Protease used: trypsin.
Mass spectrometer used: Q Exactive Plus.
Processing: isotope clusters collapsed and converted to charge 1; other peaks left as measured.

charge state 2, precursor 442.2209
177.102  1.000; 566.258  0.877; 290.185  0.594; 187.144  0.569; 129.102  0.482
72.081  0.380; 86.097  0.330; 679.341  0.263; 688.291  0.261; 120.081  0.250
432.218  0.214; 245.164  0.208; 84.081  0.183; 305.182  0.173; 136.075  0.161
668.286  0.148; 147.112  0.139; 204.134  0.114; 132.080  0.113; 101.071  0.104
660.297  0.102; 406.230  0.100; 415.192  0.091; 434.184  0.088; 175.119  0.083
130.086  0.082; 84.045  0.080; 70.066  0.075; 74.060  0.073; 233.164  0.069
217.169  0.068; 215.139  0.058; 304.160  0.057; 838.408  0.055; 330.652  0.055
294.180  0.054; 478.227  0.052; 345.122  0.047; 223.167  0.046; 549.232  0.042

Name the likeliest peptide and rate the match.
1. GFINM(+15.99)GTK	confident

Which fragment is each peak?
147.11 = y1 +K; 305.18 = y3 +GT; 566.26 = y5 +NM(+15.99); 679.34 = y6 +I; 432.22 = b4; 129.10 = y1-H2O; 130.09 = y1-NH3; 549.23 = y5-NH3; 415.19 = b4-NH3; 177.10 = a2; 290.19 = a3; 74.06 = immonium T; 84.08 = immonium K-NH3; 86.10 = immonium L/I; 120.08 = immonium F

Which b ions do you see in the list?
b4.